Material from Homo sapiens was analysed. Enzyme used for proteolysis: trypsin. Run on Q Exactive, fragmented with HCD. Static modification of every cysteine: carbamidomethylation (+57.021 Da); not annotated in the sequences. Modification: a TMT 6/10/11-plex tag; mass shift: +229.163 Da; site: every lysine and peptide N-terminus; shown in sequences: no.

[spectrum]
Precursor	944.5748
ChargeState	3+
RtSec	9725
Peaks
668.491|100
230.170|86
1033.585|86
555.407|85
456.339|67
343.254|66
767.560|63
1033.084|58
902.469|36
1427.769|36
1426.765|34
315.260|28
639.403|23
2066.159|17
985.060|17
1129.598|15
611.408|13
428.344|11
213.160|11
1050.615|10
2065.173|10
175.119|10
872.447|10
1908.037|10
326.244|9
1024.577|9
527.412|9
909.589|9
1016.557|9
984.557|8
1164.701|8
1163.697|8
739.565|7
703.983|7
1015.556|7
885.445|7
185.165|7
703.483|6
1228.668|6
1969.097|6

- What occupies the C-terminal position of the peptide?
  It is arginine (R).

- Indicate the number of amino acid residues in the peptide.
  The peptide has 23 residues.

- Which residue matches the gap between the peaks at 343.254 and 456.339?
  Measured gap 113.085 versus residue mass 113.084: a match to leucine or isoleucine (L/I).

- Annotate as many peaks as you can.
  y1 175.119, int IV-CO 185.165, int IV 213.160, intact tag 230.170, a1 315.260, int IVL 326.244, b1 343.254, a2 428.344, b2 456.339, a3 527.412, b3 555.407, int PPSK 639.403, b4 668.491, b9++ 703.483, b9++ 13C 703.983, a5 739.565, b5 767.560, y9-NH3 885.445, y9 902.469, y17++ 984.557, y17++ 13C 985.060, y10 1015.556, y10 13C 1016.557, y18-NH3++ 1024.577, y18++ 1033.084, y18++ 13C 1033.585, y11 1129.598, y12 1228.668, y14 1426.765, y14 13C 1427.769, y18 2065.173, y18 13C 2066.159

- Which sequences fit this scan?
  LIVLVPPSKPTVNIPSSATIGNR (prob. 99%)